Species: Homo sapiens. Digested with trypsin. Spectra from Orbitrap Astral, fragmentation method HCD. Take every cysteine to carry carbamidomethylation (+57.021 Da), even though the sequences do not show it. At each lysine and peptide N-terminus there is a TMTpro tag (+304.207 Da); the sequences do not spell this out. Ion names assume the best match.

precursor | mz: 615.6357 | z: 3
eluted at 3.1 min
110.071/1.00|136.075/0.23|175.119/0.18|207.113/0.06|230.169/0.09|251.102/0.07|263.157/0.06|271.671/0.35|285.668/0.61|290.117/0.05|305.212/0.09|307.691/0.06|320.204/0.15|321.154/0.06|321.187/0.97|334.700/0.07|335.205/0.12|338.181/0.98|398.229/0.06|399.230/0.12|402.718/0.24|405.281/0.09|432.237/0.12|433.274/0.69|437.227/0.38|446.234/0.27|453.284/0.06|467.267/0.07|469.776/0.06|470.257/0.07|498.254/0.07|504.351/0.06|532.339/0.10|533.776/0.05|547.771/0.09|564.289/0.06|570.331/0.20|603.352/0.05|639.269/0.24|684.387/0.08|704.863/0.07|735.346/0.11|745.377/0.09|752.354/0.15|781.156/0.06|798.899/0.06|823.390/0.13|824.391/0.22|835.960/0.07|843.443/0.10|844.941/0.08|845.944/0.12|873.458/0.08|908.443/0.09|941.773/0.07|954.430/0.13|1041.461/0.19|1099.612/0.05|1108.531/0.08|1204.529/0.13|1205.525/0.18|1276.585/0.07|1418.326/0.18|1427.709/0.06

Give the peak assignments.
110.071 immonium H; 136.075 immonium Y; 175.119 y1; 251.102 internal YS; 285.668 b2^2; 290.117 internal SMA; 305.212 whole tag; 321.154 y2-17; 321.187 b3^2; 338.181 y2; 402.718 b4^2; 405.281 a1; 433.274 b1; 437.227 b5-18^2; 446.234 b5^2; 570.331 b2; 639.269 y5; 752.354 y6; 823.390 y7; 873.458 b5-18; 954.430 y8; 1041.461 y9; 1204.529 y10; 1205.525 y10 13C

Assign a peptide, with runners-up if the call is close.
QHAYSMALGEDYR
Conf.: 0.99
Competing matches: -